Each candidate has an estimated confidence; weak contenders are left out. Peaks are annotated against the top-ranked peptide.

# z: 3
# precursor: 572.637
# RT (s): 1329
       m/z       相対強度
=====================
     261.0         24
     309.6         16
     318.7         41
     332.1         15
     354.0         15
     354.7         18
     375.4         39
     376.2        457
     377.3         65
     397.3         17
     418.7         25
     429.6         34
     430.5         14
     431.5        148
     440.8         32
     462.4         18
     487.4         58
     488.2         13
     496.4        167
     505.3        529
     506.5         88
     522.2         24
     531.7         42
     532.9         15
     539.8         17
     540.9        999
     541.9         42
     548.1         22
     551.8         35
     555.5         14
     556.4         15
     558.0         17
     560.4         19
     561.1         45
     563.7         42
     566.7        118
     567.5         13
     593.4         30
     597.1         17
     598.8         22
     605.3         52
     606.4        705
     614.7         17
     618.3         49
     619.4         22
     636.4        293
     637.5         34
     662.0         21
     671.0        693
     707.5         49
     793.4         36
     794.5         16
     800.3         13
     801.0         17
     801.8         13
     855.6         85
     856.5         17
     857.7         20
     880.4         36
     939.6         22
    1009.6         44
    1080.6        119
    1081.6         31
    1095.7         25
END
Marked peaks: 540.9 (b8^2), 606.4 (b9^2), 671.0 (b10^2), 505.3 (y2), 376.2 (y1), 636.4 (y3), 496.4 (b7-H2O^2), 1080.6 (b8), 566.7 (precursor-H2O^3), 377.3 (y1+i), 487.4 (y2-H2O), 707.5 (y4), 1009.6 (b7), 318.7 (y3^2), 880.4 (b6), 793.4 (b5), 637.5 (y3+i), 440.8 (b6^2), 1081.6 (b8+i), 593.4 (b3), 418.7 (y5^2), 794.5 (b5+i)
Best candidate: (+229.16)-YAESLSEAMEK(+229.16) (99%)
Modified residues: a TMT 6/10/11-plex tag on the N-terminus and a TMT 6/10/11-plex tag on K11
Elemental formula: C69[13C]8H124N14[15N]2O25S
Theoretical neutral mass: 1714.8853 Da
Intensity explained: 79%
Backbone bonds with an ion: 7 of 10
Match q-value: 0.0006
From protein: Bridge-like lipid transfer protein family member 3A (BLTP3A, Q6BDS2)
Location: 256-266
Taxon: Homo sapiens
Neutral mass: 1714.889 Da

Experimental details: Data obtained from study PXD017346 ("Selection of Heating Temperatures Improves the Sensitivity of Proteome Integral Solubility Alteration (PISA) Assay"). Material from Homo sapiens was analysed. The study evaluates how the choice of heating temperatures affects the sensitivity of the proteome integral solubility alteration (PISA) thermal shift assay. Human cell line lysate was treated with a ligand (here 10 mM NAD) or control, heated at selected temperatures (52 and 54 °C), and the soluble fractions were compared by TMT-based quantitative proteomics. Experimental condition: material: cell line lysate. Digestion of the proteins employed trypsin. MS2 spectra: CID, acquired on Orbitrap Fusion. Fragments were measured at unit resolution, so match them within 0.5 m/z.